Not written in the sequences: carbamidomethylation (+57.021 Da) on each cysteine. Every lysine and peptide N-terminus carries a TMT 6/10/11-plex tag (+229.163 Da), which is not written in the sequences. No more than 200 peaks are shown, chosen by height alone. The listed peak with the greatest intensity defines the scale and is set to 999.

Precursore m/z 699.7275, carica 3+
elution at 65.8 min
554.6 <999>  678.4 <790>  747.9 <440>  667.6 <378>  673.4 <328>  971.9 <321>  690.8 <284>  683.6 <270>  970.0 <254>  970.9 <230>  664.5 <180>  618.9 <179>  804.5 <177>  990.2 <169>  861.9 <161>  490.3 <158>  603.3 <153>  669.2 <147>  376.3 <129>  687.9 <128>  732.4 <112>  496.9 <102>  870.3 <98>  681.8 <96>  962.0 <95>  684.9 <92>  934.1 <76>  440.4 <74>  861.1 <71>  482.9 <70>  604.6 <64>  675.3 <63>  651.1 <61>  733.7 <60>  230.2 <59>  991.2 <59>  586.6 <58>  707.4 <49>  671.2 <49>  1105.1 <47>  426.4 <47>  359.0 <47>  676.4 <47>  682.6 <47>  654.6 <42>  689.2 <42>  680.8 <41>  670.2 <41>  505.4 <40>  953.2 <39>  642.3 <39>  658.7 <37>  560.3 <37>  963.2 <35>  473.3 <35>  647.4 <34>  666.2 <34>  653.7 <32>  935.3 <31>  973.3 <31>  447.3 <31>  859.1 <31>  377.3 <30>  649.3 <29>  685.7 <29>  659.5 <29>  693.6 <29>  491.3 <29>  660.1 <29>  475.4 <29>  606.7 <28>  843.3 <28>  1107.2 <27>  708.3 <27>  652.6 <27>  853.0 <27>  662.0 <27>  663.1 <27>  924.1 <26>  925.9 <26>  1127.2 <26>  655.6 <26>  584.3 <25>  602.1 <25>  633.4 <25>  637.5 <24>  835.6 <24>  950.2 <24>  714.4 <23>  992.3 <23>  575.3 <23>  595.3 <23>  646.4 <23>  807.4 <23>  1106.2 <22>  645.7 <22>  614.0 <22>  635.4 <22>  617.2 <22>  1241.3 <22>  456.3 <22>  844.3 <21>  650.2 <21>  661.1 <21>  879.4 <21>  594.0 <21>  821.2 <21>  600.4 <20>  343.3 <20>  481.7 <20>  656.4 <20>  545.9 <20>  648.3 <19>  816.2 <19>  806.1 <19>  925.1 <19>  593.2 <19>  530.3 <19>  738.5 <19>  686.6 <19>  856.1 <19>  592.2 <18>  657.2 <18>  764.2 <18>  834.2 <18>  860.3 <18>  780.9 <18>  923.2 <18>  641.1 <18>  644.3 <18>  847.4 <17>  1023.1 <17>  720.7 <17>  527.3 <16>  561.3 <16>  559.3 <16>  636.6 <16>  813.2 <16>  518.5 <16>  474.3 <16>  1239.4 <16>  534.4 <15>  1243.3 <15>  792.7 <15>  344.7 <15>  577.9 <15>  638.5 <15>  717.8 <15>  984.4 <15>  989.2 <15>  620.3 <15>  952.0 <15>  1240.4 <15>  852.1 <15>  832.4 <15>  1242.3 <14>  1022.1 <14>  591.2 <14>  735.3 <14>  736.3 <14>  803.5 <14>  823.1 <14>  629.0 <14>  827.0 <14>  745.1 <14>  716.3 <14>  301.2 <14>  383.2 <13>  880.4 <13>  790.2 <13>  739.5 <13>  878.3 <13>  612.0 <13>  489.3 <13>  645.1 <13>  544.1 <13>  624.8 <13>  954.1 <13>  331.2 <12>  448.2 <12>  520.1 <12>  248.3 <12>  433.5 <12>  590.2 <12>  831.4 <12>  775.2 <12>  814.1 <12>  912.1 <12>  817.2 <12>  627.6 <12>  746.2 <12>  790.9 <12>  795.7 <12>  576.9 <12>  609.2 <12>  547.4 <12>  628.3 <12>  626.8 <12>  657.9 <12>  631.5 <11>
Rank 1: EKYIDQ[+0.9840]EELNK
Confidence: very strong, 98%
Calculated monoisotopic mass: 2096.1610 Da
Precursor mass error: -0.2 ppm
Bonds covered: 8 of 10
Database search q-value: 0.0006
Stretches of unproven order: K2-I4
Fragment ions:
376.3: y1+
490.3: y2+
603.3: y3+
732.4: y4+
870.3: y10++
496.9: b4++
554.6: b5++
618.9: b6++
683.6: b7++
747.9: b8++
804.5: b9++
377.3: y1+ iso1
491.3: y2+ iso1

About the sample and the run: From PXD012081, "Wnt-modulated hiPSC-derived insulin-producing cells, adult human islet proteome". Species of origin: Homo sapiens. Conditions of this sample: run type: fraction series; material: hiPSC-derived pancreatic endocrine cells and adult pancreatic islets (mixed in TMT pool); extract: basic pH reversed-phase peptide fraction. Digestion: trypsin. Peptides were fragmented with CID and the spectra were recorded on Orbitrap Fusion. MS2 resolution: low (0.5 m/z tolerance).